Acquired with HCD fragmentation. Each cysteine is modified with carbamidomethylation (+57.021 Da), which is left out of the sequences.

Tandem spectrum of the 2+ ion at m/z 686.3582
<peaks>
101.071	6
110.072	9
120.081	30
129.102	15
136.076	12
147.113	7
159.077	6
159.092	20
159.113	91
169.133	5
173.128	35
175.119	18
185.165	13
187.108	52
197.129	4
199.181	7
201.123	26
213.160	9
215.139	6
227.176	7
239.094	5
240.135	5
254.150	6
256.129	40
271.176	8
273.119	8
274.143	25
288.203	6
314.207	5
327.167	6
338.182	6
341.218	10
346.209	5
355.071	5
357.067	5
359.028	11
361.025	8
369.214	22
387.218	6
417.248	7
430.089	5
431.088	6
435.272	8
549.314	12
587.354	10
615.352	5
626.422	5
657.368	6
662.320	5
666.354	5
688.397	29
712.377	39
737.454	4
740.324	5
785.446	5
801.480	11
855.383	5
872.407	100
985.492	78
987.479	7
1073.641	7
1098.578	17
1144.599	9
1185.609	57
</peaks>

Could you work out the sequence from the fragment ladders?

The neutral mass is 1370.702 Da for the 2+ precursor at m/z 686.3582.

y ions in order from the C-terminus, measured from water plus a proton (19.018):
y1 175.119: +156.101 = R
y2 288.203: +113.084 = L/I
y3 435.272: +147.069 = F
y4 549.314: +114.042 = N
y5 712.377: +163.063 = Y
y6 872.407: +160.030 = C(+57.02)
y7 985.492: +113.085 = L/I
y8 1098.578: +113.086 = L/I
y9 1185.609: +87.031 = S
What remains between the final y ion and the whole peptide (MH+)? 186.10 = a gap consistent with S + V

Beginning at a proton (1.007), read the b ions from the N-terminus:
b2 187.108: +186.101 = a gap consistent with S + V
b3 274.143: +87.035 = S

Result: [gap 186.101]SLLCYNFLR, incomplete where a mass is shown. Leu and Ile weigh the same, so both are written L.

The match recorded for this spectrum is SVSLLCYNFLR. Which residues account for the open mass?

The gap of 186.101 is SV, calculated 186.100.
Peptide mass: 1370.702 Da (calculated).

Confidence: 0.99
Peak assignments: 872.407 y6; 159.113 a2; 985.492 y7; 1185.609 y9; 187.108 b2; 256.129 b3-18; 712.377 y5; 173.128 internal SL-28; 120.081 imm F; 201.123 internal SL; 274.143 b3; 369.214 b4-18; 175.119 y1; 1098.578 y8; 549.314 y4; 136.076 imm Y; 271.176 y2-17; 435.272 y3; 199.181 internal LL-28; 227.176 internal LL; 288.203 y2; 314.207 internal SLL; 855.383 y6-17
Another precursor seems to contribute: KEPLFGISTGNLITGLAAGAK (3+, m/z 686.72): 147.113 y1; 346.209 y4; 417.248 y5; 587.354 y7; 615.352 b5; 688.397 y8; 801.480 y9; 1144.599 b11